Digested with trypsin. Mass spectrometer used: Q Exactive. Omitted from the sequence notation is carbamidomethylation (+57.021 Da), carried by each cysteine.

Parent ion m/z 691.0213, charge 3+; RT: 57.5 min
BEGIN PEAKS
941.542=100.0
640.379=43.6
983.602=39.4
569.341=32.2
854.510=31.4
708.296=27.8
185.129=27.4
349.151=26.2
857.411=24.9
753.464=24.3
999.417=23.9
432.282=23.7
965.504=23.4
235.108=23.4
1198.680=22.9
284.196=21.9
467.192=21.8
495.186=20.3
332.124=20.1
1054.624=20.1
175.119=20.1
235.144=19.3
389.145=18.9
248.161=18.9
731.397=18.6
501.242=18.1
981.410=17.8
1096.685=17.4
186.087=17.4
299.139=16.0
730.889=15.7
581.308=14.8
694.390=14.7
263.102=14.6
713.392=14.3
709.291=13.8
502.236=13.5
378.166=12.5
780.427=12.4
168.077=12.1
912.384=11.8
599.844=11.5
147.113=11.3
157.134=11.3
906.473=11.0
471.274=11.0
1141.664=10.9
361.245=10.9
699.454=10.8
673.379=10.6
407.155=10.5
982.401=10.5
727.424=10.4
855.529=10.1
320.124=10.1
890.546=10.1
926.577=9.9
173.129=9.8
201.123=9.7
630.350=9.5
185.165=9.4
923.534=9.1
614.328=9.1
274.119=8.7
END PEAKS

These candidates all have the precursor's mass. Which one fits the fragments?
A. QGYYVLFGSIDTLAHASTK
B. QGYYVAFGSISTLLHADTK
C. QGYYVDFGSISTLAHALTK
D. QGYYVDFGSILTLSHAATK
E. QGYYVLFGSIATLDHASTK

Result: C, QGYYVDFGSISTLAHALTK. Count the b and y ions that match: 8 for A, 6 for B, 19 for C, 15 for D and 6 for E.

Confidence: secure, 99%
Annotation: y1 (147.113) | int LA-CO (157.134) | b2-H2O (168.077) | int SI-CO (173.129) | int LA (185.129) | b2 (186.087) | int SI (201.123) | int DF-CO (235.108) | y2 (248.161) | int DF (263.102) | int DFG (320.124) | b3-NH3 (332.124) | b3 (349.151) | y3 (361.245) | int YVD (378.166) | int DFGS (407.155) | y4 (432.282) | y9 2+ (471.274) | b4-NH3 (495.186) | y5 (569.341) | y12 2+ (599.844) | y6 (640.379) | y13 2+ (673.379) | b6-H2O (708.296) | y14 2+ (730.889) | y14 2+ isotope (731.397) | y7 (753.464) | y15 2+ (780.427) | y8 (854.510) | b8-H2O (912.384) | y9-H2O (923.534) | y9 (941.542) | b9-H2O (999.417) | y10 (1054.624) | y11 (1141.664) | y12 (1198.680)